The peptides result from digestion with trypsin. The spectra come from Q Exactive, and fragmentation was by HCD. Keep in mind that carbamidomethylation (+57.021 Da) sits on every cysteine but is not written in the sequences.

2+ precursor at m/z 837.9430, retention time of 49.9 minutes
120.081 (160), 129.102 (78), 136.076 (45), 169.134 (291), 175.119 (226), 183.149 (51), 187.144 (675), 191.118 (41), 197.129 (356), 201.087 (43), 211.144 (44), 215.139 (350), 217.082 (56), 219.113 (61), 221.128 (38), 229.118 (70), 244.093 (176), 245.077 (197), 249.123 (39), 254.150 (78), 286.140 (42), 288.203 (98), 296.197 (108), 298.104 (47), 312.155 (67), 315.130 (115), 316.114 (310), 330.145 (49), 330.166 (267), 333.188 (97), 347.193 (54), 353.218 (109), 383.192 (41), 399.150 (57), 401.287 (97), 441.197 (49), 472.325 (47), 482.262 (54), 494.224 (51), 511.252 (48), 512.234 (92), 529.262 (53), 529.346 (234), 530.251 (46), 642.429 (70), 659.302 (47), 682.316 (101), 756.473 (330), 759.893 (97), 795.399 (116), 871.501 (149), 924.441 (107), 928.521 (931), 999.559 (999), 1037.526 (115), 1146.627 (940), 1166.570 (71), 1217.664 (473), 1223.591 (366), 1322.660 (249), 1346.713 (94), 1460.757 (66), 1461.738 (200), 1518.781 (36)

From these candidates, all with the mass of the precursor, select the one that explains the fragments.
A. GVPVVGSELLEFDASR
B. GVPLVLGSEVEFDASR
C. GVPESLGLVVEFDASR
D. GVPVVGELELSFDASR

GVPVVGELELSFDASR, choice D. The matched b and y ions number 9 for A, 5 for B, 6 for C and 13 for D.

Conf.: very strong
Matched peaks: 120.081 = imm. F; 129.102 = a2; 175.119 = y1; 254.150 = b3; 333.188 = y3; 353.218 = b4; 682.316 = y6; 759.893 = y14^2+; 795.399 = y7; 924.441 = y8; 1037.526 = y9; 1166.570 = y10; 1223.591 = y11; 1322.660 = y12; 1518.781 = y14